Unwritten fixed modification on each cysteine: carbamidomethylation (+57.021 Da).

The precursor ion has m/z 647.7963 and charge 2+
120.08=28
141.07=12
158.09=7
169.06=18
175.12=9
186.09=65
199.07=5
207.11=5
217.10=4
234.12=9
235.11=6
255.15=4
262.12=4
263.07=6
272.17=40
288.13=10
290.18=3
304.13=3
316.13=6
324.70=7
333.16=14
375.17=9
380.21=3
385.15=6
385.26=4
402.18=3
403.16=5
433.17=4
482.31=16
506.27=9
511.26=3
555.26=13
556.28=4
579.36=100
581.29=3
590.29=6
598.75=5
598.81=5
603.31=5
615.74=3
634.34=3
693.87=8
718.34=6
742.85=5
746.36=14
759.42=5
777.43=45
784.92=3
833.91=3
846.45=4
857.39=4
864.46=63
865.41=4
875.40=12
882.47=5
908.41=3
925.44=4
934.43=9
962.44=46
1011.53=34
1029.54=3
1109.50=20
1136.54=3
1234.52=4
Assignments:
| m/z | ion |
|---|---|
| 175.12 | y1 +R |
| 272.17 | y2 +P |
| 385.26 | y3 +L |
| 482.31 | y4 +P |
| 579.36 | y5 +P |
| 290.18 | y5++ |
| 746.36 | y6 +S[+79.9663] |
| 875.40 | y7 +E |
| 962.44 | y8 +S |
| 1109.50 | y9 +F |
| 555.26 | y9++ |
| 186.09 | b2 +AN |
| 333.16 | b3 +F |
| 255.15 | y2-NH3 |
| 324.70 | y6-H3PO4++ |
| 777.43 | y7-H3PO4 |
| 857.39 | y7-H2O |
| 864.46 | y8-H3PO4 |
| 1011.53 | y9-H3PO4 |
| 506.27 | y9-H3PO4++ |
| 169.06 | b2-NH3 |
| 316.13 | b3-NH3 |
| 402.18 | b4-H2O |
| 403.16 | b4-NH3 |
| 925.44 | b9-H3PO4 |
| 158.09 | a2 |
| 598.81 | prec-H3PO4++ |
| 207.11 | int. FS-CO |
| 217.10 | int. FS-H2O |
| 234.12 | int. NF-CO |
| 235.11 | int. FS |
| 262.12 | int. NF |
| 120.08 | imm. F |
Sequence: ANFSES[+79.9663]PPLPR - 99%
Modified residues: phosphorylation on S6
Mass error: +2.0 ppm
Matched intensity: 80%
Cleavages seen: 9 of 10
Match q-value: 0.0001
Observed mass: 1293.578 Da
Order not shown by the fragments: A1-N2

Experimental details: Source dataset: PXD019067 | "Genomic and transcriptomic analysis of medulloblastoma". Source species: Mus musculus. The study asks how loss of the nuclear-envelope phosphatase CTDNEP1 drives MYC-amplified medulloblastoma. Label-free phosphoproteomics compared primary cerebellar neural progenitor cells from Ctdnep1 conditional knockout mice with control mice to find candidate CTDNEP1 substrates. Conditions of this sample: material: cerebellar neural progenitor cells (primary culture); extract: phosphopeptides. Proteins were cut into peptides with trypsin. Instrument used: LTQ Orbitrap Elite.